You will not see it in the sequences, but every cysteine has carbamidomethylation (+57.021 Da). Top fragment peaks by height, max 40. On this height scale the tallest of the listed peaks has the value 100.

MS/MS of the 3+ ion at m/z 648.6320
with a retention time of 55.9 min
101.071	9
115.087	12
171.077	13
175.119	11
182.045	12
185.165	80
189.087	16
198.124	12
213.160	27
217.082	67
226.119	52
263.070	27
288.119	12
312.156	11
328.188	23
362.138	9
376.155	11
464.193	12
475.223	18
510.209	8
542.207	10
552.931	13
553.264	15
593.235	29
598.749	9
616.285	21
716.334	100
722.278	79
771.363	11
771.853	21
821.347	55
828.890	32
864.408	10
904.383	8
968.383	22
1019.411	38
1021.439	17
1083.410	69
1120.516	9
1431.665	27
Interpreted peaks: y8 at 1021.44, y9 at 1120.52, y12 at 1431.67, y12 2+ at 716.33, y14 2+ at 828.89, y14 3+ at 552.93, y15 2+ at 864.41, b2 at 217.08, b3 at 288.12, y13-H2O 2+ at 771.36, y13-NH3 2+ at 771.85, a2 at 189.09, internal-PDV at 312.16, Q immonium at 101.07, y14 3+ isotope at 553.26
Proposed peptides: {"TDAPQPDVVSDEREEEK": "strong"}
Mods: none; Formula: C79H126N22O35; Mass error: -0.7 ppm; Intensity explained: 36%; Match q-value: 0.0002; Stretches of unproven order: T1-D2, P4-Q5, P6-V8, S10-K17
Another precursor seems to contribute: VLDM[+15.9949]VEECER/2 at m/z 648.28, with y1 at 175.12, b2 at 213.16, b3 at 328.19, y3 at 464.19, b4 at 475.22, y4 at 593.24, y5 at 722.28, y6 at 821.35, y7 at 968.38, y8 at 1083.41

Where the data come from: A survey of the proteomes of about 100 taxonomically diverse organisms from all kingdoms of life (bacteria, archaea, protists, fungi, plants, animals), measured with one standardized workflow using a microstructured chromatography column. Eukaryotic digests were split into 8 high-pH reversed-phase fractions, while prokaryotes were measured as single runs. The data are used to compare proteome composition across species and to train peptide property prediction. Sample details: organism: Gallus gallus; fraction: high-pH fraction 7. Digestion enzyme: trypsin. Mass spectrometer: Q Exactive. Fragmentation method: HCD.